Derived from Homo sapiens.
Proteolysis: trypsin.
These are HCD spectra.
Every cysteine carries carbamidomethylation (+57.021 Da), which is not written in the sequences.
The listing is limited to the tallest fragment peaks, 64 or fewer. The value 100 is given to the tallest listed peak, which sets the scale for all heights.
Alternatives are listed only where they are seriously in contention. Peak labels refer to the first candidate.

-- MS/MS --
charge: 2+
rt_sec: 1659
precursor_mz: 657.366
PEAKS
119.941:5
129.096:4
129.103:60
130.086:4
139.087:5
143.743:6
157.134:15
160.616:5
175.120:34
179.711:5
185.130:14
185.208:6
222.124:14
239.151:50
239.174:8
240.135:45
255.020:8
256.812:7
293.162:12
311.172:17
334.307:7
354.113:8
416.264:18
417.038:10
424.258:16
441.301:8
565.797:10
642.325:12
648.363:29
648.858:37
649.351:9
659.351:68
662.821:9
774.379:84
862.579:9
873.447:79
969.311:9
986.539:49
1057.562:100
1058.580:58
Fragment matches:
- y1 +R, 175.120
- y3 +QL, 416.264
- y5 +NE, 659.351
- y6 +D, 774.379
- y7 +V, 873.447
- y8 +L, 986.539
- y9 +A, 1057.562
- y5-NH3, 642.325
- b2-H2O, 239.151
- b2-NH3, 240.135
- b3-NH3, 311.172
- b4-NH3, 424.258
- parent-H2O++, 648.363
- parent-NH3++, 648.858
- internal-AL-CO, 157.134
- internal-AL, 185.130
Possible peptides:
* QKALVDNEQLR, very high, 99%
Chemical formula: C55H96N18O19
Matched intensity: 70%
From protein: Huntingtin-interacting protein 1-related protein (HIP1R, O75146)
Residues: 403-413
Stretches of unproven order: Q1-K2, N7-E8, Q9-L10